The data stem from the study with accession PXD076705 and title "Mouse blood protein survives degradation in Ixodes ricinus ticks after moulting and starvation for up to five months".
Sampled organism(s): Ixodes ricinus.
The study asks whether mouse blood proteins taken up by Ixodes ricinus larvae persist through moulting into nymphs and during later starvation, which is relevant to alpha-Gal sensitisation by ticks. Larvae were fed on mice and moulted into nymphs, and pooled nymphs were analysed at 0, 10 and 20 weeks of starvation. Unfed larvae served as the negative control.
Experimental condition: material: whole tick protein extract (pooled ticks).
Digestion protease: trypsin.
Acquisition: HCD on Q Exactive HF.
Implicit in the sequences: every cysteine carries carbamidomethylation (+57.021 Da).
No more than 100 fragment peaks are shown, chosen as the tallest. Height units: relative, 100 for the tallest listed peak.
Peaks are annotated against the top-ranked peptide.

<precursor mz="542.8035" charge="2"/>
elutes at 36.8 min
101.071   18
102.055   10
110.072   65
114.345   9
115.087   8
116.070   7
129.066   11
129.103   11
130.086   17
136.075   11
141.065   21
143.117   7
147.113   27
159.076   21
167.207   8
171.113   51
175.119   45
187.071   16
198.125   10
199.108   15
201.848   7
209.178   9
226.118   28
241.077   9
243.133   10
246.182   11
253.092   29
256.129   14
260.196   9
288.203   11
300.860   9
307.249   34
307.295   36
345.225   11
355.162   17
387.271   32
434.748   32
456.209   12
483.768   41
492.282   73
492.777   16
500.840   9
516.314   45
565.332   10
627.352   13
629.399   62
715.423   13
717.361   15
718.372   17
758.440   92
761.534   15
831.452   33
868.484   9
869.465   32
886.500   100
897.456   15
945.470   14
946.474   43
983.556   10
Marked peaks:
| m/z | ion |
|---|---|
| 175.119 | y1 |
| 288.203 | y2 |
| 387.271 | y3 |
| 516.314 | y4 |
| 629.399 | y5 |
| 758.440 | y6 |
| 886.500 | y7 |
| 983.556 | y8 |
| 492.282 | y8 2+ |
| 199.108 | b2 |
| 456.209 | b4 |
| 868.484 | y7-H2O |
| 434.748 | y7-H2O 2+ |
| 483.768 | y8-NH3 2+ |
| 171.113 | a2 |
| 198.125 | internal PQ-CO |
| 226.118 | internal PQ |
| 243.133 | internal EL |
| 355.162 | internal PQE |
| 101.071 | Q immonium |
| 102.055 | E immonium |
Candidates, best first:
  TPQELEVIR	very high
Elemental formula: C47H81N13O16; Calculated monoisotopic mass: 1083.5924 Da; Error: +0.0 ppm; Share of listed intensity explained: 52%; Taxon: Ixodes ricinus; Observed mass: 1083.592 Da